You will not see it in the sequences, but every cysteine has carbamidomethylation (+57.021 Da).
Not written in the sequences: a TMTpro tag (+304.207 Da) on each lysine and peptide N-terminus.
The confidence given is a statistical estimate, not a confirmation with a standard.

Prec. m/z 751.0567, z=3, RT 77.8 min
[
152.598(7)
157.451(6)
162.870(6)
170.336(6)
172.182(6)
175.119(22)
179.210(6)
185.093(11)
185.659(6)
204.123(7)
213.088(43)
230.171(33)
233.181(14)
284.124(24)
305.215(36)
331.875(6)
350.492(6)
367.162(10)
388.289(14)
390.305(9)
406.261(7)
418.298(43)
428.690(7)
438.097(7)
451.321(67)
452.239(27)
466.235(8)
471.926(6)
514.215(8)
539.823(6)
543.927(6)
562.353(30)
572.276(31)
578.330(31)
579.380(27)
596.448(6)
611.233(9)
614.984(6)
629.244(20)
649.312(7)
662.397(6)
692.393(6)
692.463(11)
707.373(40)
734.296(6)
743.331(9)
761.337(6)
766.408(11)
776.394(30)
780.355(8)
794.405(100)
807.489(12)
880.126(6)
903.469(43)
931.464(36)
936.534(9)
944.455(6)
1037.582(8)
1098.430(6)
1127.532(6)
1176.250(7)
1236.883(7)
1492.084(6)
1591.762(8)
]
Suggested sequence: LCESHPDATEDLQK (secure, 99%)
PTMs: only the fixed ones | Monoisotopic mass: 2250.1447 Da | Precursor mass error: +1.6 ppm | Explained intensity: 68% | Cleavages seen: 12 of 13 | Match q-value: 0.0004 | Source protein: Spectrin alpha chain, erythrocytic 1 (Spta1, D4A678) | Position in protein: 1247-1260 | Protein's organism: Rattus norvegicus | Precursor neutral mass: 2250.148 Da
Identified fragments:
451.321 → y1
579.380 → y2
692.463 → y3
807.489 → y4
936.534 → y5
1037.582 → y6
418.298 → b1
578.330 → b2
707.373 → b3
794.405 → b4
931.464 → b5
466.235 → b5++
572.276 → b7++
780.355 → b11++
562.353 → y2-NH3
776.394 → b4-H2O
649.312 → b9-H2O++
390.305 → a1
766.408 → a4
903.469 → a5
185.093 → int PD-CO
213.088 → int PD
284.124 → int PDA
514.215 → int PDATE
629.244 → int PDATED
305.215 → cleaved tag

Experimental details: Sample: Rattus norvegicus. Experimental condition: material: whole brain. Proteins were digested with trypsin. Which instrument and fragmentation? Orbitrap Fusion and HCD.